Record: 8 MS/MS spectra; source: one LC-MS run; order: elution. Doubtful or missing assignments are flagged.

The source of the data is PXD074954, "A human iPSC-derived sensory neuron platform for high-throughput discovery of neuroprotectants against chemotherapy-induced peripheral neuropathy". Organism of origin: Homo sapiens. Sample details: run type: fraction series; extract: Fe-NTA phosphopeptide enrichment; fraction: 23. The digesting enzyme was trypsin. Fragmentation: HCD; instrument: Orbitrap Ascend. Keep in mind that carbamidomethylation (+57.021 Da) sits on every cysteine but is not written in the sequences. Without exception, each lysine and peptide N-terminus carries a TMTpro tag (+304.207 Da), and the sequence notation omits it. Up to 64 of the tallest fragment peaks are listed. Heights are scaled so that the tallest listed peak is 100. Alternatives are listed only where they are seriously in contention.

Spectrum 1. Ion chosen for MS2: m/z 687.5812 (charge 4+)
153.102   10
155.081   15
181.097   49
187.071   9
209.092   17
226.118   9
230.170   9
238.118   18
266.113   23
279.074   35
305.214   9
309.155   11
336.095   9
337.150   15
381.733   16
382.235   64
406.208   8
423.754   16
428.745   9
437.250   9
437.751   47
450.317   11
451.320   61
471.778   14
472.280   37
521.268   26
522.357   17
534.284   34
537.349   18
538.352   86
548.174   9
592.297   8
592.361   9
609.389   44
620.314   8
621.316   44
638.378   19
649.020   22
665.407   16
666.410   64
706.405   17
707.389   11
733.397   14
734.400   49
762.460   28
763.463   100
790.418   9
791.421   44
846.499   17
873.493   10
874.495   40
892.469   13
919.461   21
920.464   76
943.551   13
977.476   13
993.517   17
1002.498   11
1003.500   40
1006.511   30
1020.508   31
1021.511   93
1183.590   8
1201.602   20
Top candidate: SLSDNGQPGT[Phospho]PDPADSGGTSAK
Conf.: toss-up
Also possible: SLSDNGQPGTPDPADS[Phospho]GGTSAK (long shot); SLSDNGQPGTPDPADSGGT[Phospho]SAK (long shot)
The peaks do not settle the modification site.
Protein match: Small subunit processome component 20 homolog (UTP20, O75691)
Organism: Homo sapiens
Ions assigned, assuming the first:
153.102   10 [?]
155.081   15 [?]
181.097   49 [?]
187.071   9 [?]
209.092   17 [?]
226.118   9 [?]
230.170   9 [?]
238.118   18 [?]
266.113   23 [?]
279.074   35 [?]
305.214   9 [cleaved tag]
309.155   11 [?]
336.095   9 [?]
337.150   15 [?]
381.733   16 [?]
382.235   64 [?]
406.208   8 [?]
423.754   16 [?]
428.745   9 [?]
437.250   9 [?]
437.751   47 [?]
450.317   11 [?]
451.320   61 [y1]
471.778   14 [?]
472.280   37 [?]
521.268   26 [?]
522.357   17 [y2]
534.284   34 [?]
537.349   18 [?]
538.352   86 [?]
548.174   9 [?]
592.297   8 [?]
592.361   9 [b3]
609.389   44 [y3]
620.314   8 [?]
621.316   44 [?]
638.378   19 [?]
649.020   22 [?]
665.407   16 [?]
666.410   64 [?]
706.405   17 [?]
707.389   11 [b4]
733.397   14 [?]
734.400   49 [?]
762.460   28 [?]
763.463   100 [?]
790.418   9 [?]
791.421   44 [?]
846.499   17 [?]
873.493   10 [?]
874.495   40 [?]
892.469   13 [?]
919.461   21 [?]
920.464   76 [?]
943.551   13 [?]
977.476   13 [?]
993.517   17 [?]
1002.498   11 [?]
1003.500   40 [?]
1006.511   30 [b7]
1020.508   31 [?]
1021.511   93 [?]
1183.590   8 [?]
1201.602   20 [?]

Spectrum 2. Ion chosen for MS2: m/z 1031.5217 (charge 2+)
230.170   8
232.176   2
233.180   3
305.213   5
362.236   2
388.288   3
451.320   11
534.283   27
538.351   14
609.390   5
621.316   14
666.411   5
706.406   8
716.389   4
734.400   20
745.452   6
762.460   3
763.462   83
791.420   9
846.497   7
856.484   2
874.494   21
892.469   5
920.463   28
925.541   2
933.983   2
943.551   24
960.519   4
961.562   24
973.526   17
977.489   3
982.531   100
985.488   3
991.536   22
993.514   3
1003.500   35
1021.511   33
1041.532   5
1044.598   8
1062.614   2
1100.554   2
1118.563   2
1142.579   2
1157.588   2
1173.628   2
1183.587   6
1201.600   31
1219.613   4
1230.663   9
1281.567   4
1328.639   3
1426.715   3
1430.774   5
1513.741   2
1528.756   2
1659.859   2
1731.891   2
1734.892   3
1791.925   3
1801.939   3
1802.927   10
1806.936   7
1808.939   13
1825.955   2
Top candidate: GGDSIGETPT[Phospho]PGASK
Conf.: near certain
Also possible: none found
Modified residues: phosphorylation on T10
Precursor error: +0.6 ppm
Matched intensity: 74%
Protein match: Splicing factor 3B subunit 1 (SF3B1, O75533)
Organism: Homo sapiens
Order taken from the database: G2-D3
Ions assigned:
230.170   8 [?]
232.176   2 [?]
233.180   3 [?]
305.213   5 [cleaved tag]
362.236   2 [b1]
388.288   3 [?]
451.320   11 [y1]
534.283   27 [b3]
538.351   14 [y2]
609.390   5 [y3]
621.316   14 [b4]
666.411   5 [y4]
706.406   8 [a5]
716.389   4 [b5-H2O]
734.400   20 [b5]
745.452   6 [y5-H2O]
762.460   3 [?]
763.462   83 [y5]
791.420   9 [b6]
846.497   7 [y6-H3PO4]
856.484   2 [?]
874.494   21 [?]
892.469   5 [a7]
920.463   28 [b7]
925.541   2 [?]
933.983   2 [?]
943.551   24 [y7-H3PO4]
960.519   4 [?]
961.562   24 [?]
973.526   17 [?]
977.489   3 [?]
982.531   100 [parent-H3PO4(2+)]
985.488   3 [?]
991.536   22 [?]
993.514   3 [a8]
1003.500   35 [b8-H2O]
1021.511   33 [b8]
1041.532   5 [y7]
1044.598   8 [y8-H3PO4]
1062.614   2 [?]
1100.554   2 [b9-H2O]
1118.563   2 [b9]
1142.579   2 [y8]
1157.588   2 [?]
1173.628   2 [?]
1183.587   6 [?]
1201.600   31 [b10-H3PO4]
1219.613   4 [?]
1230.663   9 [y10-H3PO4]
1281.567   4 [b10-H2O]
1328.639   3 [y10]
1426.715   3 [b13-H3PO4]
1430.774   5 [y12-H3PO4]
1513.741   2 [b14-H3PO4]
1528.756   2 [y12]
1659.859   2 [?]
1731.891   2 [?]
1734.892   3 [?]
1791.925   3 [?]
1801.939   3 [?]
1802.927   10 [?]
1806.936   7 [?]
1808.939   13 [?]
1825.955   2 [?]

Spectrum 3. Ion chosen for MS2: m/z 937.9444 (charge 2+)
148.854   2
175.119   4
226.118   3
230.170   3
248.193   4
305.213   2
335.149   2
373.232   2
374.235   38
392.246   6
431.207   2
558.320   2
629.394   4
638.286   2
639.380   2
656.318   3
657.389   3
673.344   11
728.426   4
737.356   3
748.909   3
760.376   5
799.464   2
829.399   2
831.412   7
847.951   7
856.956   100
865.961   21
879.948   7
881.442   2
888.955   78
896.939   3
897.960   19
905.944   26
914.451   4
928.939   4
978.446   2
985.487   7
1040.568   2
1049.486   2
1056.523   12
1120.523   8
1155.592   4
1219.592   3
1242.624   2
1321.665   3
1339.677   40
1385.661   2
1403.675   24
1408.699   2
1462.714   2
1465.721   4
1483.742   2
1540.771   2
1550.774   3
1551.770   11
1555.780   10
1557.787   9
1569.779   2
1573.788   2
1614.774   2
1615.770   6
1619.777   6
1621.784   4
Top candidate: S[Phospho]PSVAAM[Oxidation]ASPQLCR
Conf.: near certain
Also possible: none found
Modified residues: phosphorylation on S1 and oxidation on M7
Precursor error: -0.5 ppm
Matched intensity: 48%
Protein match: Isoform 2 of 3-mercaptopyruvate sulfurtransferase (MPST, P25325-2)
Organism: Homo sapiens
Order taken from the database: P2-S3, P10-L12
Ions assigned:
148.854   2 [?]
175.119   4 [y1]
226.118   3 [?]
230.170   3 [?]
248.193   4 [?]
305.213   2 [cleaved tag]
335.149   2 [y2]
373.232   2 [?]
374.235   38 [?]
392.246   6 [?]
431.207   2 [y3-NH3]
558.320   2 [b3-H3PO4]
629.394   4 [?]
638.286   2 [b3-H2O]
639.380   2 [?]
656.318   3 [y5-NH3]
657.389   3 [b4-H3PO4]
673.344   11 [y5]
728.426   4 [b5-H3PO4]
737.356   3 [b4-H2O]
748.909   3 [?]
760.376   5 [y6]
799.464   2 [b6-H3PO4]
829.399   2 [?]
831.412   7 [y7]
847.951   7 [?]
856.956   100 [?]
865.961   21 [?]
879.948   7 [?]
881.442   2 [?]
888.955   78 [parent-H3PO4(2+)]
896.939   3 [?]
897.960   19 [?]
905.944   26 [parent-CH4SO(2+)]
914.451   4 [y8-CH4SO]
928.939   4 [parent-H2O(2+)]
978.446   2 [y8]
985.487   7 [y9-CH4SO]
1040.568   2 [?]
1049.486   2 [y9]
1056.523   12 [y10-CH4SO]
1120.523   8 [y10]
1155.592   4 [y11-CH4SO]
1219.592   3 [y11]
1242.624   2 [y12-CH4SO]
1321.665   3 [?]
1339.677   40 [y13-CH4SO]
1385.661   2 [y13-H2O]
1403.675   24 [y13]
1408.699   2 [?]
1462.714   2 [?]
1465.721   4 [?]
1483.742   2 [?]
1540.771   2 [?]
1550.774   3 [?]
1551.770   11 [?]
1555.780   10 [?]
1557.787   9 [?]
1569.779   2 [?]
1573.788   2 [?]
1614.774   2 [?]
1615.770   6 [?]
1619.777   6 [?]
1621.784   4 [?]

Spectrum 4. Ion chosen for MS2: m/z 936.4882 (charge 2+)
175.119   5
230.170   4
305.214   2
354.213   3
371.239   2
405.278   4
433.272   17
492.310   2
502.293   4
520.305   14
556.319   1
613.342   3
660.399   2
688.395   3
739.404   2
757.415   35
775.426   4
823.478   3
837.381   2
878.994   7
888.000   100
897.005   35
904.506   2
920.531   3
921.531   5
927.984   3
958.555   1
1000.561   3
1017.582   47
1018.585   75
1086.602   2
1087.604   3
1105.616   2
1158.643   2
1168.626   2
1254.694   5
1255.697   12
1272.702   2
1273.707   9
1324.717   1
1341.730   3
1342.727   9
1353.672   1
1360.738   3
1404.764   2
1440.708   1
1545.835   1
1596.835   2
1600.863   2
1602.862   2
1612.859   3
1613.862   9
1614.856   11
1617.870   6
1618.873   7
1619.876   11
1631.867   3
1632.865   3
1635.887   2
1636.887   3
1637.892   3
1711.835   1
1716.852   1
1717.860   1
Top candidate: QSPAS[Phospho]PPPLGGGAPVR
Conf.: near certain
Also possible: none found
Modified residues: phosphorylation on S5
Precursor error: -0.5 ppm
Matched intensity: 32%
Protein match: Protein scribble homolog (SCRIB, Q14160)
Organism: Homo sapiens
Order taken from the database: P3-A4, P8-L9, G11-A13, P14-V15
Ions assigned:
175.119   5 [y1]
230.170   4 [?]
305.214   2 [cleaved tag]
354.213   3 [y3-NH3]
371.239   2 [y3]
405.278   4 [a1]
433.272   17 [b1]
492.310   2 [a2]
502.293   4 [b2-H2O]
520.305   14 [b2]
556.319   1 [y6]
613.342   3 [y7]
660.399   2 [a4]
688.395   3 [b4]
739.404   2 [?]
757.415   35 [b5-H3PO4]
775.426   4 [?]
823.478   3 [y9]
837.381   2 [b5-H2O]
878.994   7 [?]
888.000   100 [?]
897.005   35 [?]
904.506   2 [?]
920.531   3 [y10]
921.531   5 [?]
927.984   3 [?]
958.555   1 [?]
1000.561   3 [y11-NH3]
1017.582   47 [y11]
1018.585   75 [?]
1086.602   2 [y12-H3PO4]
1087.604   3 [?]
1105.616   2 [?]
1158.643   2 [?]
1168.626   2 [?]
1254.694   5 [y14-H3PO4]
1255.697   12 [?]
1272.702   2 [?]
1273.707   9 [?]
1324.717   1 [?]
1341.730   3 [y15-H3PO4]
1342.727   9 [?]
1353.672   1 [?]
1360.738   3 [?]
1404.764   2 [?]
1440.708   1 [?]
1545.835   1 [?]
1596.835   2 [?]
1600.863   2 [?]
1602.862   2 [?]
1612.859   3 [?]
1613.862   9 [?]
1614.856   11 [?]
1617.870   6 [?]
1618.873   7 [?]
1619.876   11 [?]
1631.867   3 [?]
1632.865   3 [?]
1635.887   2 [?]
1636.887   3 [?]
1637.892   3 [?]
1711.835   1 [?]
1716.852   1 [?]
1717.860   1 [?]

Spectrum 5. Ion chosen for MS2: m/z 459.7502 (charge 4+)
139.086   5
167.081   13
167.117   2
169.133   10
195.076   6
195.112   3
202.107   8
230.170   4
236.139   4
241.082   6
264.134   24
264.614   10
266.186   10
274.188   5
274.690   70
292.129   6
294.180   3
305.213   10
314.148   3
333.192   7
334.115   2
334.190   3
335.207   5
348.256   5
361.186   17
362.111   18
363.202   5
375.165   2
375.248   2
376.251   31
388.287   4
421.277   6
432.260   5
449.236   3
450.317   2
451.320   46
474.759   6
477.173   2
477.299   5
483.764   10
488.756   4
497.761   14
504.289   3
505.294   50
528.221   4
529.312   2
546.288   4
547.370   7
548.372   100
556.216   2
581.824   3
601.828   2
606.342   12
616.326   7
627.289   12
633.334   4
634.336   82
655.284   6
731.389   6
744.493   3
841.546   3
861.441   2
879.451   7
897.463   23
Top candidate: AEEPPS[Phospho]PPVPK
Conf.: near certain
Also possible: none found
Modified residues: phosphorylation on S6
Precursor error: -0.6 ppm
Matched intensity: 66%
Protein match: DDB1- and CUL4-associated factor 5 (DCAF5, Q96JK2)
Organism: Homo sapiens
Order taken from the database: P5-S6, P8-V9
Ions assigned:
139.086   5 [?]
167.081   13 [?]
167.117   2 [PP-CO internal]
169.133   10 [?]
195.076   6 [?]
195.112   3 [PP internal]
202.107   8 [?]
230.170   4 [?]
236.139   4 [?]
241.082   6 [?]
264.134   24 [?]
264.614   10 [?]
266.186   10 [?]
274.188   5 [?]
274.690   70 [y2(2+)]
292.129   6 [?]
294.180   3 [PPV internal]
305.213   10 [cleaved tag]
314.148   3 [?]
333.192   7 [?]
334.115   2 [?]
334.190   3 [?]
335.207   5 [?]
348.256   5 [a1]
361.186   17 [?]
362.111   18 [PPS[Phospho] internal]
363.202   5 [?]
375.165   2 [?]
375.248   2 [?]
376.251   31 [b1]
388.287   4 [?]
421.277   6 [y5(2+)]
432.260   5 [?]
449.236   3 [?]
450.317   2 [?]
451.320   46 [y1]
474.759   6 [?]
477.173   2 [?]
477.299   5 [a2]
483.764   10 [?]
488.756   4 [?]
497.761   14 [?]
504.289   3 [?]
505.294   50 [b2]
528.221   4 [?]
529.312   2 [?]
546.288   4 [?]
547.370   7 [?]
548.372   100 [y2]
556.216   2 [PPS[Phospho]PP internal]
581.824   3 [?]
601.828   2 [y8(2+)]
606.342   12 [a3]
616.326   7 [b3-H2O]
627.289   12 [?]
633.334   4 [?]
634.336   82 [b3]
655.284   6 [PPS[Phospho]PPV internal]
731.389   6 [b4]
744.493   3 [y4]
841.546   3 [y5]
861.441   2 [?]
879.451   7 [?]
897.463   23 [b6-H3PO4]

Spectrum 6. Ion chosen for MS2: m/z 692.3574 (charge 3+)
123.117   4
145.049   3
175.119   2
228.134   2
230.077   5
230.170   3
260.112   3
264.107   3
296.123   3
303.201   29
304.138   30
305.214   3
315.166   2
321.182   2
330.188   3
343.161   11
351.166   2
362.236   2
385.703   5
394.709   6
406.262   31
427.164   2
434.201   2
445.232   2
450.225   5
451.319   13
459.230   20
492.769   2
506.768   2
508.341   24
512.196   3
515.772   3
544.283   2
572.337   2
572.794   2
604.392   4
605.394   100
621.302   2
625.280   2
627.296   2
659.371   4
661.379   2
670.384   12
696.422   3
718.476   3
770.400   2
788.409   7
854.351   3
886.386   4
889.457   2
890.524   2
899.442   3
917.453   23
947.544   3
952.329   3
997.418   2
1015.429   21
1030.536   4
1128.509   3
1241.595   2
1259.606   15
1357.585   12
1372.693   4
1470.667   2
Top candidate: TPS[Phospho]SEELGGDIPGK
Conf.: likely
Also possible: TPSS[Phospho]EELGGDIPGK (long shot)
The peaks do not settle the modification site.
Protein match: 1-phosphatidylinositol 4,5-bisphosphate phosphodiesterase beta-1 (PLCB1, Q9NQ66)
Organism: Homo sapiens
Ions assigned, assuming the first:
123.117   4 [?]
145.049   3 [?]
175.119   2 [?]
228.134   2 [LGG internal]
230.077   5 [GGD internal]
230.170   3 [?]
260.112   3 [?]
264.107   3 [?]
296.123   3 [?]
303.201   29 [y3(2+)]
304.138   30 [?]
305.214   3 [cleaved tag]
315.166   2 [?]
321.182   2 [?]
330.188   3 [?]
343.161   11 [LGGD internal]
351.166   2 [?]
362.236   2 [?]
385.703   5 [?]
394.709   6 [?]
406.262   31 [b1]
427.164   2 [?]
434.201   2 [?]
445.232   2 [?]
450.225   5 [?]
451.319   13 [y1]
459.230   20 [?]
492.769   2 [?]
506.768   2 [?]
508.341   24 [y2]
512.196   3 [?]
515.772   3 [?]
544.283   2 [?]
572.337   2 [b3-H3PO4]
572.794   2 [?]
604.392   4 [?]
605.394   100 [y3]
621.302   2 [?]
625.280   2 [?]
627.296   2 [?]
659.371   4 [b4-H3PO4]
661.379   2 [?]
670.384   12 [?]
696.422   3 [?]
718.476   3 [y4]
770.400   2 [?]
788.409   7 [b5-H3PO4]
854.351   3 [?]
886.386   4 [b5]
889.457   2 [?]
890.524   2 [y6]
899.442   3 [?]
917.453   23 [b6-H3PO4]
947.544   3 [y7]
952.329   3 [?]
997.418   2 [b6-H2O]
1015.429   21 [b6]
1030.536   4 [b7-H3PO4]
1128.509   3 [b7]
1241.595   2 [?]
1259.606   15 [b10-H3PO4]
1357.585   12 [b10]
1372.693   4 [b11-H3PO4]
1470.667   2 [b11]

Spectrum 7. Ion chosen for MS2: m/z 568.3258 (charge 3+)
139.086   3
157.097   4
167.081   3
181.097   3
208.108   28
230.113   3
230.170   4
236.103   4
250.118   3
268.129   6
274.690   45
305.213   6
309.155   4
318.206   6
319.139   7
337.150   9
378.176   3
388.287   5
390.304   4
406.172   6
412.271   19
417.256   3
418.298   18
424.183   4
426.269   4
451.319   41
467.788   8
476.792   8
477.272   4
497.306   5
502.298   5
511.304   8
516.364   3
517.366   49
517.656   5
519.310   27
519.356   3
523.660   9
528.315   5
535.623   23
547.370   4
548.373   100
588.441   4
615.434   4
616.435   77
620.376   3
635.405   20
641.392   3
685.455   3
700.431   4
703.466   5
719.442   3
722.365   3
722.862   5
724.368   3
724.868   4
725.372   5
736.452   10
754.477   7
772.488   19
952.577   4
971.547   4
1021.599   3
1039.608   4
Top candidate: LVVSS[Phospho]PTSPK
Conf.: near certain
Also possible: none found
Modified residues: phosphorylation on S5
Precursor error: -0.4 ppm
Matched intensity: 58%
Protein match: Pleckstrin homology domain-containing family M member 1 (PLEKHM1, Q9Y4G2)
Organism: Homo sapiens
Order taken from the database: none
Ions assigned:
139.086   3 [?]
157.097   4 [?]
167.081   3 [?]
181.097   3 [?]
208.108   28 [?]
230.113   3 [?]
230.170   4 [?]
236.103   4 [?]
250.118   3 [?]
268.129   6 [?]
274.690   45 [y2(2+)]
305.213   6 [cleaved tag]
309.155   4 [?]
318.206   6 [y3(2+)]
319.139   7 [?]
337.150   9 [?]
378.176   3 [?]
388.287   5 [?]
390.304   4 [a1]
406.172   6 [?]
412.271   19 [?]
417.256   3 [y5(2+)]
418.298   18 [b1]
424.183   4 [?]
426.269   4 [?]
451.319   41 [y1]
467.788   8 [?]
476.792   8 [?]
477.272   4 [?]
497.306   5 [?]
502.298   5 [?]
511.304   8 [?]
516.364   3 [?]
517.366   49 [b2]
517.656   5 [?]
519.310   27 [?]
519.356   3 [?]
523.660   9 [?]
528.315   5 [?]
535.623   23 [?]
547.370   4 [?]
548.373   100 [y2]
588.441   4 [a3]
615.434   4 [?]
616.435   77 [b3]
620.376   3 [?]
635.405   20 [y3]
641.392   3 [?]
685.455   3 [b4-H2O]
700.431   4 [?]
703.466   5 [b4]
719.442   3 [?]
722.365   3 [?]
722.862   5 [?]
724.368   3 [?]
724.868   4 [?]
725.372   5 [?]
736.452   10 [y4]
754.477   7 [?]
772.488   19 [b5-H3PO4]
952.577   4 [?]
971.547   4 [?]
1021.599   3 [?]
1039.608   4 [?]

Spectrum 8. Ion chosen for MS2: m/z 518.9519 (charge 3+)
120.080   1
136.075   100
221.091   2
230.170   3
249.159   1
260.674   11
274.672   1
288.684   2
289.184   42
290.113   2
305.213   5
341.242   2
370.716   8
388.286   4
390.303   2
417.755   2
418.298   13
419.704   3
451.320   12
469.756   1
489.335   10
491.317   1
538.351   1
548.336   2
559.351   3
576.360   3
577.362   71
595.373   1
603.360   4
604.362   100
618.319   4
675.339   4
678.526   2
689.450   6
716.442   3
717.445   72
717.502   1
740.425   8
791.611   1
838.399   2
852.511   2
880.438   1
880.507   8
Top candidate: LADLYGS[Phospho]K
Conf.: near certain
Also possible: none found
Modified residues: phosphorylation on S7
Precursor error: -0.8 ppm
Matched intensity: 92%
Protein match: Cadherin-11 (CDH11, P55287)
Organism: Homo sapiens
Order taken from the database: none
Ions assigned:
120.080   1 [?]
136.075   100 [Imm-Y]
221.091   2 [YG internal]
230.170   3 [?]
249.159   1 [?]
260.674   11 [y2-H3PO4(2+)]
274.672   1 [?]
288.684   2 [?]
289.184   42 [y3-H3PO4(2+)]
290.113   2 [?]
305.213   5 [cleaved tag]
341.242   2 [?]
370.716   8 [y4-H3PO4(2+)]
388.286   4 [?]
390.303   2 [a1]
417.755   2 [?]
418.298   13 [b1]
419.704   3 [y4(2+)]
451.320   12 [y1]
469.756   1 [?]
489.335   10 [b2]
491.317   1 [?]
538.351   1 [?]
548.336   2 [?]
559.351   3 [?]
576.360   3 [?]
577.362   71 [y3-H3PO4]
595.373   1 [?]
603.360   4 [?]
604.362   100 [b3]
618.319   4 [y2]
675.339   4 [y3]
678.526   2 [?]
689.450   6 [a4]
716.442   3 [?]
717.445   72 [b4]
717.502   1 [?]
740.425   8 [y4-H3PO4]
791.611   1 [?]
838.399   2 [y4]
852.511   2 [a5]
880.438   1 [?]
880.507   8 [b5]